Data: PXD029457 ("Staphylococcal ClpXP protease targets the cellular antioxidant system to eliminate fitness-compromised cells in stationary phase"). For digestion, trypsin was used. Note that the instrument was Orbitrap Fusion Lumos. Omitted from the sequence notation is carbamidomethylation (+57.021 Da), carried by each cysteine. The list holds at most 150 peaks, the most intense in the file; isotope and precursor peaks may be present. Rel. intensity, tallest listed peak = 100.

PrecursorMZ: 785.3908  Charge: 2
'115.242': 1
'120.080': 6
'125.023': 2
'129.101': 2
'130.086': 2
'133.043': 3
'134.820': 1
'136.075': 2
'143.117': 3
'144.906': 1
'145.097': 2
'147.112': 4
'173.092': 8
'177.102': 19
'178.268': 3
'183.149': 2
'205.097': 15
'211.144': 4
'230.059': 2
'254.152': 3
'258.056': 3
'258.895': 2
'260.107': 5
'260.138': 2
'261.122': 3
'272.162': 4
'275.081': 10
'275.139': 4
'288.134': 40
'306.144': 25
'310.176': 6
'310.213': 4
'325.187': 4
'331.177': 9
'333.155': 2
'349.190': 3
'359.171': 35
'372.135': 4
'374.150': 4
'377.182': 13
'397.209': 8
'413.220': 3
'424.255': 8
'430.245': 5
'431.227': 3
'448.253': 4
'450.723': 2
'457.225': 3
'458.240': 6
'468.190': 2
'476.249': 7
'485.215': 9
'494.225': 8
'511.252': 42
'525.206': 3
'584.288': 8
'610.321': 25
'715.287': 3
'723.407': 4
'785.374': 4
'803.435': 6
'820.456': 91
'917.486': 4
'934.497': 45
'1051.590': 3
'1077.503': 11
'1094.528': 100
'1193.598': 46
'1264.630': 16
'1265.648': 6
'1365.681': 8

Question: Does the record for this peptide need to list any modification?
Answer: Modifications to report: none.

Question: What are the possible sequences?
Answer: GFTAVCNPLVNSYK, probability 99%

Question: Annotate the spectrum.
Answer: 1094.528 [y_9] | 820.456 [y_7] | 1193.598 [y_10] | 934.497 [y_8] | 511.252 [y_4] | 288.134 [b_3-H2O] | 359.171 [b_4-H2O] | 306.144 [b_3] | 610.321 [y_5] | 177.102 [a_2] | 1264.630 [y_11] | 205.097 [b_2] | 377.182 [b_4] | 1077.503 [y_9-NH3] | 275.081 [int(CN)] | 485.215 [int(CNPL)] | 1365.681 [y_12] | 173.092 [int(TA)] | 397.209 [y_3] | 424.255 [int(NPLV)] | 494.225 [y_4-NH3] | 476.249 [b_5] | 458.240 [b_5-H2O] | 310.176 [y_2] | 120.080 [imm(F)] | 803.435 [y_7-NH3] | 260.107 [int(VC)] | 147.112 [y_1] | 448.253 [a_5] | 374.150 [int(VCN)] | 723.407 [y_6] | 372.135 [int(CNP)] | 310.213 [int(PLV)] | 325.187 [int(NPL)] | 272.162 [int(TAV)] | 211.144 [int(PL)] | 133.043 [imm(C(cam))] | 145.097 [int(TA-CO)] | 129.101 [y_1-H2O] | 136.075 [imm(Y)] | 183.149 [int(PL-CO)] | 130.086 [y_1-NH3]

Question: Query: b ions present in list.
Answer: b2, b3, b4 and b5.